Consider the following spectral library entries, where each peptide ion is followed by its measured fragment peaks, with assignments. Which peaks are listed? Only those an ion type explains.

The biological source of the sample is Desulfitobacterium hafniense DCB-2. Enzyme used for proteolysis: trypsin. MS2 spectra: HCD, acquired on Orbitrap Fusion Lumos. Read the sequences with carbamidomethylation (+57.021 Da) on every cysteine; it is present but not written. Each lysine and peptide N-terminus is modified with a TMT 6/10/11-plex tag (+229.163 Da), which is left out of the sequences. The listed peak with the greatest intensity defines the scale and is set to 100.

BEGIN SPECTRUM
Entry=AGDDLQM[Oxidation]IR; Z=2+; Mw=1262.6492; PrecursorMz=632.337
|| No. || m/z || 相対強度 (%) || 帰属 ||
|| 1 || 101.072 || 3 || Q immonium ||
|| 2 || 112.088 || 1 || R-NH3 immonium ||
|| 3 || 158.093 || 5 || y1-NH3 ||
|| 4 || 175.120 || 17 || y1 ||
|| 5 || 230.172 || 27 || intact tag ||
|| 6 || 271.178 || 3 || y2-NH3 ||
|| 7 || 273.214 || 5 || a1 ||
|| 8 || 288.085 || 1 || int(GDD) ||
|| 9 || 288.205 || 5 || y2 ||
|| 10 || 301.209 || 5 || b1 ||
|| 11 || 358.230 || 2 || b2 ||
|| 12 || 371.243 || 4 || y3-CH4SO ||
|| 13 || 445.264 || 2 || a3 ||
|| 14 || 473.259 || 14 || b3 ||
|| 15 || 499.302 || 1 || y4-CH4SO ||
|| 16 || 560.291 || 1 || a4 ||
|| 17 || 588.287 || 48 || b4 ||
|| 18 || 600.337 || 100 || p-CH4SO^2 ||
|| 19 || 612.386 || 23 || y5-CH4SO ||
|| 20 || 673.375 || 3 || a5 ||
|| 21 || 676.384 || 3 || y5 ||
|| 22 || 701.371 || 18 || b5 ||
|| 23 || 727.414 || 12 || y6-CH4SO ||
|| 24 || 801.435 || 7 || a6 ||
|| 25 || 829.430 || 18 || b6 ||
|| 26 || 842.442 || 2 || y7-CH4SO ||
|| 27 || 899.462 || 7 || y8-CH4SO ||
|| 28 || 912.467 || 9 || b7-CH4SO ||
|| 29 || 976.466 || 2 || b7 ||
END SPECTRUM
Probability correct: 0.99

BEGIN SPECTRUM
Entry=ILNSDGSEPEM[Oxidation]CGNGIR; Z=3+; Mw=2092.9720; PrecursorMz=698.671
|| No. || m/z || 相対強度 (%) || 帰属 ||
|| 1 || 102.056 || 19 || E immonium ||
|| 2 || 133.044 || 3 || C(cam) immonium ||
|| 3 || 145.062 || 4 || int(GS) ||
|| 4 || 158.093 || 7 || y1-NH3 ||
|| 5 || 175.120 || 35 || y1 ||
|| 6 || 199.109 || 29 || int(EP-CO) ||
|| 7 || 203.068 || 6 || int(SD) ||
|| 8 || 209.093 || 4 || int(EP-H2O) ||
|| 9 || 227.104 || 23 || int(EP) ||
|| 10 || 230.172 || 62 || intact tag ||
|| 11 || 242.079 || 5 || int(SDG-H2O) ||
|| 12 || 260.089 || 3 || int(SDG) ||
|| 13 || 288.205 || 4 || y2 ||
|| 14 || 315.262 || 29 || a1 ||
|| 15 || 343.257 || 63 || b1 ||
|| 16 || 345.227 || 11 || y3 ||
|| 17 || 374.141 || 8 || int(PEM[Oxidation]) ||
|| 18 || 389.126 || 3 || int(CGNG) ||
|| 19 || 428.347 || 4 || a2 ||
|| 20 || 442.243 || 4 || y4-NH3 ||
|| 21 || 456.342 || 51 || b2 ||
|| 22 || 459.270 || 6 || y4 ||
|| 23 || 493.234 || 6 || y9-CH4SO^2 ||
|| 24 || 516.293 || 26 || y5 ||
|| 25 || 525.233 || 11 || y9^2 ||
|| 26 || 542.391 || 5 || a3 ||
|| 27 || 570.386 || 54 || b3 ||
|| 28 || 629.424 || 7 || a4 ||
|| 29 || 639.408 || 8 || b4-H2O ||
|| 30 || 657.418 || 19 || b4 ||
|| 31 || 659.298 || 7 || y6-NH3 ||
|| 32 || 676.324 || 38 || y6 ||
|| 33 || 755.420 || 4 || b5-NH3 ||
|| 34 || 759.362 || 48 || y7-CH4SO ||
|| 35 || 772.446 || 50 || b5 ||
|| 36 || 823.361 || 14 || y7 ||
|| 37 || 829.468 || 36 || b6 ||
|| 38 || 888.405 || 36 || y8-CH4SO ||
|| 39 || 888.505 || 21 || a7 ||
|| 40 || 898.490 || 31 || b7-H2O ||
|| 41 || 916.500 || 29 || b7 ||
|| 42 || 952.404 || 12 || y8 ||
|| 43 || 985.459 || 100 || y9-CH4SO ||
|| 44 || 1017.548 || 21 || a8 ||
|| 45 || 1027.531 || 6 || b8-H2O ||
|| 46 || 1045.543 || 24 || b8 ||
|| 47 || 1049.457 || 21 || y9 ||
|| 48 || 1114.502 || 4 || y10-CH4SO ||
END SPECTRUM
Probability correct: 0.99